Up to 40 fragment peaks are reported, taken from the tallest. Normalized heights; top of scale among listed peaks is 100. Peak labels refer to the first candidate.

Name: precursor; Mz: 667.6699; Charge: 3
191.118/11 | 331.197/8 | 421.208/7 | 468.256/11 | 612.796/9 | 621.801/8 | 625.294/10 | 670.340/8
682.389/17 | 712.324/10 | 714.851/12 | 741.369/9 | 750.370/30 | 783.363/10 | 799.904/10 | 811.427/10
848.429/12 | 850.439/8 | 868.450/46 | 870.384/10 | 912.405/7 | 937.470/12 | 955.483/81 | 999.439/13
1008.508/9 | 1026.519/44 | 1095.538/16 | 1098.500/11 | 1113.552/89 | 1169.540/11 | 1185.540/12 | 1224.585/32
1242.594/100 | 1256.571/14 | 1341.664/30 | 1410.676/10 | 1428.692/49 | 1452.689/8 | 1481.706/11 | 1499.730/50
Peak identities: {"191.12": "a2", "331.20": "y3", "468.26": "y4", "612.80": "y12-H2O²⁺", "621.80": "y12²⁺", "682.39": "y6", "714.85": "y14²⁺", "741.37": "y15-H2O²⁺", "750.37": "y15²⁺", "799.90": "y16²⁺", "811.43": "y7", "848.43": "y17²⁺", "850.44": "y8-H2O", "868.45": "y8", "937.47": "y9-H2O", "955.48": "y9", "1008.51": "y10-H2O", "1026.52": "y10", "1095.54": "y11-H2O", "1113.55": "y11", "1224.59": "y12-H2O", "1242.59": "y12", "1341.66": "y13", "1410.68": "y14-H2O", "1428.69": "y14", "1499.73": "y15"}
Best candidate: AFSPVASVESASGETLHSPK, probability 0.99
Share of listed intensity explained: 84%; Backbone bonds with an ion: 14 of 19; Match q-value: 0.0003; Protein match: Alpha-2-HS-glycoprotein (Ahsg, P29699); Order taken from the database: A1-S3, T15-L16, S18-K20

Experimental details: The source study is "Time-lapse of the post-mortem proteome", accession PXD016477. Organism of origin: Mus musculus. This study follows the proteome of the mouse mandible (dentary) through post-mortem time to see which cellular pathways persist or change after death. Dentaries from adult male mice kept at 21 °C after death were collected at 1, 3, 6, 24, 96, 168 and 720 h post-mortem, with three or four dentaries per time point, and compared by label-free spectral counting. The sample: strain: CBB6F1; material: mandible (dentary); genotype: wild type; treatment: post-mortem at 21 °C; time: 24 h post-mortem. enzyme=trypsin. Instrument: Q Exactive.